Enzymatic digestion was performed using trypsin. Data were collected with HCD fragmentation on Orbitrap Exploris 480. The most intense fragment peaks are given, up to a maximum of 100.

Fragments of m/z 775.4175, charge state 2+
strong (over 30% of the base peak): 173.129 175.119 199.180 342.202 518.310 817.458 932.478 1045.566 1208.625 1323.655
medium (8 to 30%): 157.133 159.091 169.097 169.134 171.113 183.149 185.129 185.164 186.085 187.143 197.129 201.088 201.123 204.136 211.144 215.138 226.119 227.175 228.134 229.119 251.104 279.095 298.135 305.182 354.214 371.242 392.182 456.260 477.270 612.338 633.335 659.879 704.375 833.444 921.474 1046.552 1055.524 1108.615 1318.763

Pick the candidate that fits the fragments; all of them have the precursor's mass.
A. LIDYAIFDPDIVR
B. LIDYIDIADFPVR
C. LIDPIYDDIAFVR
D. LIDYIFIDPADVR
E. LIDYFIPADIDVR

Answer: B
Matches among the b and y ions: 6 for A, 12 for B, 5 for C, 7 for D and 6 for E.

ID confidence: 99%
Fragment assignments: 199.180 (a(2)), 518.310 (y(4)), 342.202 (b(3)), 932.478 (y(8)), 1323.655 (y(11)), 175.119 (y(1)), 817.458 (y(7)), 1045.566 (y(9)), 1208.625 (y(10)), 227.175 (b(2)), 704.375 (y(6)), 251.104 (internal DY-CO), 201.123 (internal ID-CO), 392.182 (internal IDY), 197.129 (internal PV), 371.242 (y(3)), 185.129 (internal IA), 157.133 (internal IA-CO), 633.335 (y(5)), 279.095 (internal DY), 354.214 (y(3)-NH3), 229.119 (internal ID), 169.134 (internal PV-CO)